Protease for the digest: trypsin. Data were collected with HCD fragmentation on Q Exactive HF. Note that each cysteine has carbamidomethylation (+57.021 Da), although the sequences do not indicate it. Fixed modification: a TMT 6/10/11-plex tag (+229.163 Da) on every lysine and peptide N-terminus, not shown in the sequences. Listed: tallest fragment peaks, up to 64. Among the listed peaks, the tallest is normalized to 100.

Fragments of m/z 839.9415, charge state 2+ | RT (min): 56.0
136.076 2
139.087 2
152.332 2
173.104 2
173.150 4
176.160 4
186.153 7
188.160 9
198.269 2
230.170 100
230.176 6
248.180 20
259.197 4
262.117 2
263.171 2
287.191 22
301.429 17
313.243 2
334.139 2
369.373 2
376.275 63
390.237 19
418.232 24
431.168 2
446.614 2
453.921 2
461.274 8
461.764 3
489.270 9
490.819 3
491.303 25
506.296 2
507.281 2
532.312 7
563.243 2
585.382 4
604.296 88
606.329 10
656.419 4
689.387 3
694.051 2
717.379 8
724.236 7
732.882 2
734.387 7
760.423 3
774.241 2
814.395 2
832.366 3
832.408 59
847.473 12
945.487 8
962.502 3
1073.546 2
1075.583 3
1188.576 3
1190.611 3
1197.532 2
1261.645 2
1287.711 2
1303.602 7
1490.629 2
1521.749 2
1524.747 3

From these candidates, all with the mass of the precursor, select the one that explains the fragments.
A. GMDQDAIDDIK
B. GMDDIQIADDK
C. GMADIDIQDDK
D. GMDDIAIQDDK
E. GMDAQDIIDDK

Answer: C, GMADIDIQDDK. b and y ions matched in the spectrum: 5 for A, 9 for B, 19 for C, 13 for D and 11 for E.

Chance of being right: 99%
Labelled peaks: 230.17 -> intact tag, 259.20 -> a1, 287.19 -> b1, 376.28 -> y1, 390.24 -> a2, 418.23 -> b2, 461.27 -> a3, 489.27 -> b3, 491.30 -> y2, 604.30 -> b4, 606.33 -> y3, 689.39 -> a5, 717.38 -> b5, 734.39 -> y4, 814.40 -> b6-H2O, 832.41 -> b6, 847.47 -> y5, 945.49 -> b7, 962.50 -> y6, 1073.55 -> b8, 1075.58 -> y7, 1188.58 -> b9, 1190.61 -> y8, 1261.65 -> y9, 1303.60 -> b10